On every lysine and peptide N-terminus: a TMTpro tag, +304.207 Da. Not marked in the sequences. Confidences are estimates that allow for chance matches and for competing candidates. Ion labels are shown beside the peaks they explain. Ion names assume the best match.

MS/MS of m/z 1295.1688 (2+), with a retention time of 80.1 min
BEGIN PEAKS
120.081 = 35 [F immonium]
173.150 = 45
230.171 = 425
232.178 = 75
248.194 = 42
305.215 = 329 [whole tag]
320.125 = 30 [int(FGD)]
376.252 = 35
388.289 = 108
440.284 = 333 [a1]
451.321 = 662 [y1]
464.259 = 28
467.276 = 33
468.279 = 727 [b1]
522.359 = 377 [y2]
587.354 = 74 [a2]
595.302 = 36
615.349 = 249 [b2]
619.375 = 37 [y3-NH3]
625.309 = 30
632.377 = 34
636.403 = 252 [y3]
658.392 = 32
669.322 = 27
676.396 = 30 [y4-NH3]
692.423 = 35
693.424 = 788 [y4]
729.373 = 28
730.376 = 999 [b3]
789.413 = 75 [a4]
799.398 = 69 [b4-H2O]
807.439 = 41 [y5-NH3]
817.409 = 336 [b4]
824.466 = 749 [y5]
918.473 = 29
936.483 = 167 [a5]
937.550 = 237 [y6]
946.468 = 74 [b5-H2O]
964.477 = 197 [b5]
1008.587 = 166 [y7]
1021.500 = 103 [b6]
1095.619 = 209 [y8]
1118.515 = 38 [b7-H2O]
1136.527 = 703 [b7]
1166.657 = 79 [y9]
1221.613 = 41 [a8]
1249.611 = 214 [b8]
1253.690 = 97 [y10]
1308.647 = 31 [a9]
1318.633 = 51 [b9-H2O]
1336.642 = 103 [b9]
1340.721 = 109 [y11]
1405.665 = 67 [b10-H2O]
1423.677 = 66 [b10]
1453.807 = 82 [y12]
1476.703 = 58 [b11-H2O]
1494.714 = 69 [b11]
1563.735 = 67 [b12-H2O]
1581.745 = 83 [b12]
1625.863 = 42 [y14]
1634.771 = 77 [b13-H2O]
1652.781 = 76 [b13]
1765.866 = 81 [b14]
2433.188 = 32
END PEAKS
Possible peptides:
* YFDSFGDLSSASAIMGNAK, probability 0.99
Modified residues: only the fixed ones
Theoretical neutral mass: 2588.3078 Da
Error: +5.9 ppm
Order not fixed by the main ion series: none

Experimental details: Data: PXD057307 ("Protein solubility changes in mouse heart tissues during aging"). The specimen is from Mus musculus. Experimental condition: material: heart tissue; fraction: 31. The protease used was trypsin. MS2 spectra: HCD, acquired on Q Exactive HF.